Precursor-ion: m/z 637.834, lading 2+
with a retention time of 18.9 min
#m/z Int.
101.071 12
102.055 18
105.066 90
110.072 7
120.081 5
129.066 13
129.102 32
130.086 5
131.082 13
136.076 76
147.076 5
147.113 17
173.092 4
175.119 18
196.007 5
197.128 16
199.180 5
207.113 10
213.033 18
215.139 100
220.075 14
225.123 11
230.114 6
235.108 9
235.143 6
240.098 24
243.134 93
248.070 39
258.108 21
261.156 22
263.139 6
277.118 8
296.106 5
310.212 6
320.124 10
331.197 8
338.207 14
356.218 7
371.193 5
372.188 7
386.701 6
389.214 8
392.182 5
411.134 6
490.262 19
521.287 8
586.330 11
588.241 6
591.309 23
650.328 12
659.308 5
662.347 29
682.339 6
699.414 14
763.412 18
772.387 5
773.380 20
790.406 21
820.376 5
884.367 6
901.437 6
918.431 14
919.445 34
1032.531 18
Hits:
1. ELLEQATTQNK [99%]
Calculated monoisotopic mass: 1273.6514 Da
Matched intensity: 54%
Bonds covered: 9 of 10
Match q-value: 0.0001
Source protein: Phosphoglycerate kinase (pgk, B5Y8I0)
Protein positions: 249-259
Organism: Coprothermobacter proteolyticus
Order not fixed by the main ion series: E1-L2
Fragment matches:
y1: 147.113
y2: 261.156
y3: 389.214
y4: 490.262
y5: 591.309
y6: 662.347
y7: 790.406
y8: 919.445
y9: 1032.531
b2: 243.134
b3: 356.218
y1-18: 129.102
y1-17: 130.086
y3-17: 372.188
y7-18: 772.387
y7-17: 773.380
y7-18^2: 386.701
y8-18: 901.437
b2-18: 225.123
b3-18: 338.207
a1: 102.055
a2: 215.139
int(AT): 173.092
int(TQ): 230.114
int(EQ-18): 240.098
int(EQ): 258.108
int(LEQ): 371.193
Q immonium: 101.071
Apparently also in the isolation window: SC[Carbamidomethyl]YASSM[Oxidation]DNIIEAM[Oxidation]KR, charge 3, m/z 636.62; its peaks: y1 175.119, b2 248.070, b3 411.134, y4 521.287, y5 650.328, y6 763.412

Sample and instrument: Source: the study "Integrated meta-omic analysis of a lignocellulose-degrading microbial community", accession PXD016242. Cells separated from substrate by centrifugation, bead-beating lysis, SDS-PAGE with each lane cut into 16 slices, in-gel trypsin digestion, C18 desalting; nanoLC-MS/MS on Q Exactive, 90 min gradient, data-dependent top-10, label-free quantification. Sample details: organism: SEM1b microbial consortium (Ruminiclostridium thermocellum, Coprothermobacter proteolyticus, Methanothermobacter thermautotrophicus and others); material: cells from culture; medium: spruce cellulose medium; time: 23 h. enzyme=trypsin. Note that the data were acquired on Q Exactive with HCD fragmentation.